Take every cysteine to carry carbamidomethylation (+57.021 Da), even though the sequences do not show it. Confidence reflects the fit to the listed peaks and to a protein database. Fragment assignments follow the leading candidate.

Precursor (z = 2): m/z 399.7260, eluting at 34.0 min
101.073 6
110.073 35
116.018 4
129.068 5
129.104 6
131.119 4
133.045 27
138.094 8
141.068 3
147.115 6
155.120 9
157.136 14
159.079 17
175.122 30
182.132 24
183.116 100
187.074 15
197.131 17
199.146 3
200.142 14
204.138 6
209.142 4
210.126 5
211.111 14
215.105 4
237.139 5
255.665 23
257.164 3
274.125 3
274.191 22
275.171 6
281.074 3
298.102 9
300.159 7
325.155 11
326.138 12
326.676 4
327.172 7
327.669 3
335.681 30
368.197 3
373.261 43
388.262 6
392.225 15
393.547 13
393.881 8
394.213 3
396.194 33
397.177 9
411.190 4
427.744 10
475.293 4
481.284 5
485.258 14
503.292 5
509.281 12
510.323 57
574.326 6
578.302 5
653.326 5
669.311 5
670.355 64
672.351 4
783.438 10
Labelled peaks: 147.12 y1+ +K; 204.14 y2+ +G; 275.17 y3+ +A; 388.26 y4+ +L; 503.29 y5+ +D; 574.33 y6+ +A; 411.19 b4+; 129.10 y1-H2O+; 257.16 y3-H2O+; 197.13 a2+
Suggested sequence: (-18.01)-EIADLAGK, probability 0.40
Neutral mass: 797.437 Da

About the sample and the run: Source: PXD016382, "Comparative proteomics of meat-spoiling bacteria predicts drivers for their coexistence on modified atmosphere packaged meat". Recorded for this sample: material: bacterial cells; medium: meat simulation medium; time: exponential growth phase. Peptides were produced with trypsin as the protease. Fragmentation was carried out by HCD, with Q Exactive HF-X as the instrument.